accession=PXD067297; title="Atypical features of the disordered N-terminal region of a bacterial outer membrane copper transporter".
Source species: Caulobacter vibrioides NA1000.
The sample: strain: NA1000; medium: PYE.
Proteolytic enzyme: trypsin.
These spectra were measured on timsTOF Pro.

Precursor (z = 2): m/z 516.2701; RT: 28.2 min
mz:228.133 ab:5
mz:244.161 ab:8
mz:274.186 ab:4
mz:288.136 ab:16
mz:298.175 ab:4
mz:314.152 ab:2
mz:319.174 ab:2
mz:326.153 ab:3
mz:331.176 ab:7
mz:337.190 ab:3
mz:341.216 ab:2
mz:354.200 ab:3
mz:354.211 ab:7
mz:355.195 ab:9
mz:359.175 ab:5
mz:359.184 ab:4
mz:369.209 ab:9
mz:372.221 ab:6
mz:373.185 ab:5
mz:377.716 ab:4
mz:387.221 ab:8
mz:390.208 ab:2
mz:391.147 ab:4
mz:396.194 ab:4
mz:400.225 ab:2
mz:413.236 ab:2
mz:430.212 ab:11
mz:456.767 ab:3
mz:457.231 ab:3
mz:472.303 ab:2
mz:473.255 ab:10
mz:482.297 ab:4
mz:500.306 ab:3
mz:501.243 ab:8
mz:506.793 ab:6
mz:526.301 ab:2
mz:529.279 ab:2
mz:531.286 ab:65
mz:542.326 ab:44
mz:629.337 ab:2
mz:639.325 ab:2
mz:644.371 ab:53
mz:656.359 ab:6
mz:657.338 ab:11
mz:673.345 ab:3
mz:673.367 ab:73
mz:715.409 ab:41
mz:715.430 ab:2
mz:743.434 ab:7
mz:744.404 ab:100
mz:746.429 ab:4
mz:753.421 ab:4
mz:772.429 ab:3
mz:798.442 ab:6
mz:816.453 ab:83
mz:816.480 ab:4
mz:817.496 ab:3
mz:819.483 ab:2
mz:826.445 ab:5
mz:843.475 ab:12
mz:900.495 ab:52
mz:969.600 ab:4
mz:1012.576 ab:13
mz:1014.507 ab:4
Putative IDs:
#1 MGVAMGLQPK (near certain)
Modifications: none
Elemental formula: C44H78N12O12S2
Monoisotopic mass: 1030.5304 Da
Matched intensity: 45%
Cleavages seen: 6 of 9
Source protein: Nonspecific lipid-transfer protein (CCNA_02337, A0A0H3CBU0)
Specificity: one end was not made by the enzyme
Labelled peaks:
internal-GVA: 228.133
b_3: 288.136
a_4: 331.176
y_6(2+): 337.190
y_3-H2O: 354.211
y_3-NH3: 355.195
b_4: 359.175
y_3: 372.221
internal-MGLQ: 430.212
y_5: 542.326
y_6: 673.367
y_7: 744.404
y_8-NH3: 826.445
y_8: 843.475
y_9: 900.495